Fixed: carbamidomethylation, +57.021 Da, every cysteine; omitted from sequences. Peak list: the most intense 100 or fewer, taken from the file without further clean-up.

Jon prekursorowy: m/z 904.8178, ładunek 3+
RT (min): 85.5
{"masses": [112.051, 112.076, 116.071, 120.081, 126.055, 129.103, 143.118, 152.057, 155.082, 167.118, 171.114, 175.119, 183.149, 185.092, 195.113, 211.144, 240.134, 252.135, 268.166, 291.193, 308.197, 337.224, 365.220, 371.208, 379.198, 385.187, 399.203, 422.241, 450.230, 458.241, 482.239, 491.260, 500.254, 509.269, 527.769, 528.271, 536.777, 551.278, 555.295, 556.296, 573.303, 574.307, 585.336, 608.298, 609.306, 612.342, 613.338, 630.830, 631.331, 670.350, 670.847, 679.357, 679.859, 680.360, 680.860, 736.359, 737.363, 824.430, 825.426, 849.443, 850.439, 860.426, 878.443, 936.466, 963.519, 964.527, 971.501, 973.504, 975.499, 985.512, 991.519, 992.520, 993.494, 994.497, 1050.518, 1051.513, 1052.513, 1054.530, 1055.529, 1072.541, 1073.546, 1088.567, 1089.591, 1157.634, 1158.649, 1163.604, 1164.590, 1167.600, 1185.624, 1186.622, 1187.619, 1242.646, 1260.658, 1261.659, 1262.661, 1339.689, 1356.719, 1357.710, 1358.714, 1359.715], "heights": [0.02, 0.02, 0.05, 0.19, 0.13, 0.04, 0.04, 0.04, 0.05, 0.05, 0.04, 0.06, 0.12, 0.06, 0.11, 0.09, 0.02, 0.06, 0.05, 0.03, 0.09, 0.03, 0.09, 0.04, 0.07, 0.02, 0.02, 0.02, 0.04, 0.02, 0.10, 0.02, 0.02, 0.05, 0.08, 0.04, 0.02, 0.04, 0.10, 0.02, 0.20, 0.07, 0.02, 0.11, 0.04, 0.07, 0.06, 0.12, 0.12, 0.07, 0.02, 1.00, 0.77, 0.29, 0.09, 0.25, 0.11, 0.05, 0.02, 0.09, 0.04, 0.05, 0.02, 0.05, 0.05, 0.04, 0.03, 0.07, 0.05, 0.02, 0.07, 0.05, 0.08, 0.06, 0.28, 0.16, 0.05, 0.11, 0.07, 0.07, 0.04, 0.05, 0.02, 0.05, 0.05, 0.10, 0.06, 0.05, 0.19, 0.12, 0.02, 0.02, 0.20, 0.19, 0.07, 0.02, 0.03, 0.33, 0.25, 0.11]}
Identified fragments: 120.081 [imm F], 143.118 [a2], 155.082 [int PG], 167.118 [int PP-CO], 171.114 [b2], 175.119 [y1], 183.149 [int LP-CO], 185.092 [int PS], 195.113 [int PP], 211.144 [int LP], 252.135 [int PPG], 268.166 [b3], 308.197 [int LPP], 337.224 [a4], 365.220 [b4], 379.198 [int PPPS], 399.203 [int PPGF], 422.241 [int PPLGG], 450.230 [y4], 500.254 [int PPGFT], 509.269 [int PPLGGS], 551.278 [y5], 573.303 [y13-H2O 2+], 608.298 [y6], 609.306 [y6 13C], 613.338 [int PPGFTL], 630.830 [y14 2+], 631.331 [y14 2+ 13C], 670.350 [y15-H2O 2+], 670.847 [y15-H2O 2+ 13C], 679.357 [y15 2+], 679.859 [y15 2+ 13C], 680.360 [y15 2+ 13C2], 680.860 [y15 2+ 13C3], 736.359 [y8], 737.363 [y8 13C], 849.443 [y9], 936.466 [y10], 985.512 [y21 2+], 993.494 [y11], 994.497 [y11 13C], 1050.518 [y12], 1051.513 [y12 13C], 1052.513 [y12 13C2], 1163.604 [y13], 1242.646 [b13], 1260.658 [y14], 1261.659 [y14 13C], 1262.661 [y14 13C2], 1339.689 [y15-H2O], 1356.719 [prec 2+], 1357.710 [y15], 1358.714 [y15 13C], 1359.715 [y15 13C2]
Plausible peptides:
- GLPPPPPSPPGFTLPPLGGSLGAGTSTSR: 99%
PTMs: none
Chemical formula: C123H194N32O37
Explained intensity: 74%
Bond coverage: 17 of 28
Protein match: Mitochondrial import receptor subunit TOM40 homolog (TOMM40, O96008)
Residues: 24-52
Measured neutral mass: 2711.432 Da

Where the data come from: Material from Homo sapiens was analysed. Sample details: material: primary macrophages; treatment: uninfected; time: 6 h; extract: phosphopeptide enrichment (iron affinity); method: Q Exactive positive DDA top10 HCD, 110 min gradient. MS2 fragmentation method: HCD.